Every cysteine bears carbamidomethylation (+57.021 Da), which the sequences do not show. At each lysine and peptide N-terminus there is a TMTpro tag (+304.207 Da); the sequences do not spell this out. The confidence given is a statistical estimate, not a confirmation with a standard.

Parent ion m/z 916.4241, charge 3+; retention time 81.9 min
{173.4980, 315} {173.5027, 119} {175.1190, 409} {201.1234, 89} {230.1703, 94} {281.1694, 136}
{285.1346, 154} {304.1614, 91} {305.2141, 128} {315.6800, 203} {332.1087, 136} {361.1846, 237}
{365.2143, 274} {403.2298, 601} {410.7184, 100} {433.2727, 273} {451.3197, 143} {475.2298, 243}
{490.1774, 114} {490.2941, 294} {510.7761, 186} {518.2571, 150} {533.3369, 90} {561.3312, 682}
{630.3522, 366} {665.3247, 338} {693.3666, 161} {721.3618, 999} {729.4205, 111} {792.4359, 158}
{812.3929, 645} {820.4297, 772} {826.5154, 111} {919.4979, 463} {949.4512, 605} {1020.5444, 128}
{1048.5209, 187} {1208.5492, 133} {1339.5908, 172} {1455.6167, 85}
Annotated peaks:
175.1190  y1
201.1234  internal VT
285.1346  internal HF
304.1614  y2
305.2141  intact tag
332.1087  internal SED
403.2298  y3
433.2727  b1
475.2298  y7²⁺
490.2941  b2
518.2571  y4
533.3369  a3
561.3312  b3
665.3247  y5
693.3666  a4
721.3618  b4
792.4359  a5
812.3929  y6
820.4297  b5
919.4979  b6
949.4512  y7
1020.5444  b7
1048.5209  y8
1208.5492  y9
1339.5908  y10
Putative IDs:
* QGACVVTGSEDMCVHFFDVER [0.99]
Elemental formula: C110[13C]7H180N30[15N]2O38S3 | Monoisotopic mass: 2746.2474 Da | Error: +1.1 ppm | Explained intensity: 76% | Bond coverage: 17 of 20 | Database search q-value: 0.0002 | Observed mass: 2746.250 Da

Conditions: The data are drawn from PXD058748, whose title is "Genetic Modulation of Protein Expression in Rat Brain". Source organism: Rattus norvegicus. The sample: material: whole brain. Enzyme used for proteolysis: trypsin. Instrument: Orbitrap Fusion (fragmentation by HCD).